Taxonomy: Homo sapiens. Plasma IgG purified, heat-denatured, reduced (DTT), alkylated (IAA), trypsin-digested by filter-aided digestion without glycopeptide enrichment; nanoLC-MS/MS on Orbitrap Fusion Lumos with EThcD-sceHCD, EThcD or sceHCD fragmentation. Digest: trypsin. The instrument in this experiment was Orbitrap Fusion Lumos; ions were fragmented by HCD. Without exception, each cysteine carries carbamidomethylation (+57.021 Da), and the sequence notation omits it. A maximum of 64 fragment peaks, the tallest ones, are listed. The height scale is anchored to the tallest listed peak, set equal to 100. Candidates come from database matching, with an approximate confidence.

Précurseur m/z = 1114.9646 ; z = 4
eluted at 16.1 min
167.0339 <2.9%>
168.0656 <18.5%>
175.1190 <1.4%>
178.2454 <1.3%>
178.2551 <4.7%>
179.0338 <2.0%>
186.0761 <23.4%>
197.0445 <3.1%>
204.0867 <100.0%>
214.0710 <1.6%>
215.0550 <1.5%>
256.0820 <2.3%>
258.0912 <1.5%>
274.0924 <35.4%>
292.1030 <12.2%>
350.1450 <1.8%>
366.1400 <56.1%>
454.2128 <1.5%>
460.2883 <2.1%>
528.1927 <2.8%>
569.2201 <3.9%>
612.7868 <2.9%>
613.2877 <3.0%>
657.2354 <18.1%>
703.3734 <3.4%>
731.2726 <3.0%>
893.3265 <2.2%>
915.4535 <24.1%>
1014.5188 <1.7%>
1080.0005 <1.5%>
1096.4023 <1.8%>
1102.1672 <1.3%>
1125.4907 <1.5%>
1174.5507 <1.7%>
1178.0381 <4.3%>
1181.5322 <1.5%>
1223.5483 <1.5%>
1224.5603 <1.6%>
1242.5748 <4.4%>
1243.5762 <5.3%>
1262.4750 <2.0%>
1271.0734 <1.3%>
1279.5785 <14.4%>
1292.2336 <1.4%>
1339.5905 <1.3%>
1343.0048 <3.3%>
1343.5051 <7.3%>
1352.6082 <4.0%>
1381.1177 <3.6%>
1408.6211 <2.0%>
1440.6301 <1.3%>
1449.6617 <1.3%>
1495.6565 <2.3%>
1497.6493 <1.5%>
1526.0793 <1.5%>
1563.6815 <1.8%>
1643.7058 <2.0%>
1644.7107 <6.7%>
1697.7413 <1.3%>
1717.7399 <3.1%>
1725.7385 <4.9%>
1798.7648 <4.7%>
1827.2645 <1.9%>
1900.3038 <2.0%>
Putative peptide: GLTFQQN[+2100.7615]ASSM[+15.9949]CVPDQDTAIR as its M+1 isotope
Confidence: probable
Chemical formula: C177H287N35O93S2; Calculated mass: 4454.8246 Da; Cleavages seen: 8 of 20; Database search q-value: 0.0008
Peak labels: HexNAc-2H2O (168.0656), y1 (175.1190), HexNAc-H2O (186.0761), HexNAc (204.0867), NeuAc-H2O (274.0924), NeuAc (292.1030), HexHexNAc (366.1400), y4 (460.2883), Hex2HexNAc (528.1927), HexHexNAcNeuAc (657.2354), y6 (703.3734), y8 (915.4535), y9 (1014.5188), y10 (1174.5507), Y0++ (1178.0381), b11 (1181.5322), Y1++ (1279.5785), Y1+Fuc++ (1352.6082), Y2++ (1381.1177), y12 (1408.6211), b13 (1440.6301), y13 (1495.6565)